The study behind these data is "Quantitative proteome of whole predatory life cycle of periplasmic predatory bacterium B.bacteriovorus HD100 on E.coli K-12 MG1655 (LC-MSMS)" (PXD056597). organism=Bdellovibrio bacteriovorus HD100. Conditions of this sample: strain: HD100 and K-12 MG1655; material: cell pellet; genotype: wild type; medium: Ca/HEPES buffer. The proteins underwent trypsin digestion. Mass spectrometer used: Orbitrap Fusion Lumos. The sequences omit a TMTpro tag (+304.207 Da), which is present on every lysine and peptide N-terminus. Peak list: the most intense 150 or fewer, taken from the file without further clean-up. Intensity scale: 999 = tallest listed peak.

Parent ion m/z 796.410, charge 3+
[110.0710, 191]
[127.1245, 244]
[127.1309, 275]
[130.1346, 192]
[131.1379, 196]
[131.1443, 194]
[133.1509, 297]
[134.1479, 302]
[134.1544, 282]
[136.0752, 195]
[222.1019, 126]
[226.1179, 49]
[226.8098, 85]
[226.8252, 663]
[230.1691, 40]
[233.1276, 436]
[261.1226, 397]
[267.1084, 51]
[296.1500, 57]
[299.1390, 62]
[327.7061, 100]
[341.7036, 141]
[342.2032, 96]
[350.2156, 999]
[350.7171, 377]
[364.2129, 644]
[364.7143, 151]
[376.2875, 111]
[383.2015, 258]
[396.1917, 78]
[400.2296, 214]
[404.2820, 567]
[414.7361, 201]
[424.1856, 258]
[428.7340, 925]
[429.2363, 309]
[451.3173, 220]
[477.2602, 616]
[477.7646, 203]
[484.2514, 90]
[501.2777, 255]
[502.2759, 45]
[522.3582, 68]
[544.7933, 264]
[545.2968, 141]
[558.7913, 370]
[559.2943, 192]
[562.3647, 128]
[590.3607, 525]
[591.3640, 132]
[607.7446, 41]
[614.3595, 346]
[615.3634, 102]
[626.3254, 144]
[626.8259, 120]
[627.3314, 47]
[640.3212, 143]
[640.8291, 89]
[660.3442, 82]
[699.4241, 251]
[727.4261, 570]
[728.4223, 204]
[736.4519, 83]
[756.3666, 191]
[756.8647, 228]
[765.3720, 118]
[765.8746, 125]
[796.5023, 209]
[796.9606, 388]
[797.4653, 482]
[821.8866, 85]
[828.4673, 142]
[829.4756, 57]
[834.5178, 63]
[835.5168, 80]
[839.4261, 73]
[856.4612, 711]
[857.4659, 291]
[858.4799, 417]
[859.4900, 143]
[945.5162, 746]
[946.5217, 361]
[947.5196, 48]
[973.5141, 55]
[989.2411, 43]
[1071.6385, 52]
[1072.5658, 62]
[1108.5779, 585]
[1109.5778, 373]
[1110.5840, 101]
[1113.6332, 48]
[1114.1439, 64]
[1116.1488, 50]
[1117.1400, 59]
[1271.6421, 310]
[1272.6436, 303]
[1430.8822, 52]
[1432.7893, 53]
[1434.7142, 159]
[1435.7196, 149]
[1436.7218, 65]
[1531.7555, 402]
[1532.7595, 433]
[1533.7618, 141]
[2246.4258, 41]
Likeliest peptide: VWHEPYYYSMIITPQR (99%)
Share of listed intensity explained: 73% | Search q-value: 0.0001 | Protein's organism: Bdellovibrio bacteriovorus | Measured neutral mass: 2386.208 Da | Order taken from the database: M10-I11, P14-R16
Marked peaks:
immonium H: 110.0710
tag reporter: 127.1245
tag reporter: 127.1309
tag reporter: 130.1346
tag reporter: 131.1379
tag reporter: 131.1443
tag reporter: 133.1509
tag reporter: 134.1479
tag reporter: 134.1544
immonium Y: 136.0752
internal PQ: 226.1179
internal PY-CO: 233.1276
internal PY: 261.1226
internal HE: 267.1084
b3(2+): 364.2129
b3(2+)+i: 364.7143
a1: 376.2875
y3-NH3: 383.2015
y3: 400.2296
b1: 404.2820
internal PYY: 424.1856
b4(2+): 428.7340
b4(2+)+i: 429.2363
b5(2+): 477.2602
b5(2+)+i: 477.7646
y4-NH3: 484.2514
y4: 501.2777
b6(2+): 558.7913
b6(2+)+i: 559.2943
a2: 562.3647
b2: 590.3607
b2+i: 591.3640
y5: 614.3595
y5+i: 615.3634
b7(2+): 640.3212
a3: 699.4241
b3: 727.4261
b9-H2O(2+): 756.3666
b9-H2O(2+)+i: 756.8647
b9(2+): 765.3720
b9(2+)+i: 765.8746
b10-H2O(2+): 821.8866
a4: 828.4673
a4+i: 829.4756
b4: 856.4612
b4+i: 857.4659
y7: 858.4799
y7+i: 859.4900
y8: 945.5162
y8+i: 946.5217
y8+2i: 947.5196
y9: 1108.5779
y9+i: 1109.5778
y9+2i: 1110.5840
y10: 1271.6421
y10+i: 1272.6436
y11: 1434.7142
y11+i: 1435.7196
y11+2i: 1436.7218
y12: 1531.7555
y12+i: 1532.7595
y12+2i: 1533.7618